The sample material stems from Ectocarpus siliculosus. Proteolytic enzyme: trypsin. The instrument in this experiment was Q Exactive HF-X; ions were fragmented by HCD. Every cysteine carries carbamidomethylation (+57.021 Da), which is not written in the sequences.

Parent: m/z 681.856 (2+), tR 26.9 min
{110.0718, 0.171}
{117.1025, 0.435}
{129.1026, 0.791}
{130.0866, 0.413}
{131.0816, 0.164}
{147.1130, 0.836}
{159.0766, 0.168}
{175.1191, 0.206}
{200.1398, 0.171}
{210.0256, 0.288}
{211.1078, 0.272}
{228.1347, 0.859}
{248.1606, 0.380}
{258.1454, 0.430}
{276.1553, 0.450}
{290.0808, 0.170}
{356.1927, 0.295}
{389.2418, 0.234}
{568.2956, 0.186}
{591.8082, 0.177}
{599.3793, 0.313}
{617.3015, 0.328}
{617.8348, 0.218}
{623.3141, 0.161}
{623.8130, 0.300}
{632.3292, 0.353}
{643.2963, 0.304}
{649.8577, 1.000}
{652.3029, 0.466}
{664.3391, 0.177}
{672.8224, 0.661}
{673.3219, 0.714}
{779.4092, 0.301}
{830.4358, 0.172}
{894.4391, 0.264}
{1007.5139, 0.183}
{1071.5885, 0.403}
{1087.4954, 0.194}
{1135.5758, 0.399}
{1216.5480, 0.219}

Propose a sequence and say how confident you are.
VQQLDVRM[Oxidation]ETK, 0.99

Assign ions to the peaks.
y1-H2O+ 129.1026
y1-NH3+ 130.0866
y1+ 147.1130
a2+ 200.1398
b2-NH3+ 211.1078
b2+ 228.1347
y2+ 248.1606
b3+ 356.1927
y9++ 568.2956
y10-H2O++ 623.3141
y10-NH3++ 623.8130
y10++ 632.3292
precursor-CH4SO++ 649.8577
y6+ 779.4092
y7-CH4SO+ 830.4358
y7+ 894.4391
y8+ 1007.5139
y9+ 1135.5758

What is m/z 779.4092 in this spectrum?
The peak at m/z 779.4092 belongs to y6+, i.e. the last 6 residues (VRMETK), charge 1+.

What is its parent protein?
Band 7 domain-containing protein (Esi_0126_0024, D8LDT1), residues 160 to 170; the same sequence is also encoded elsewhere (other genes: 1).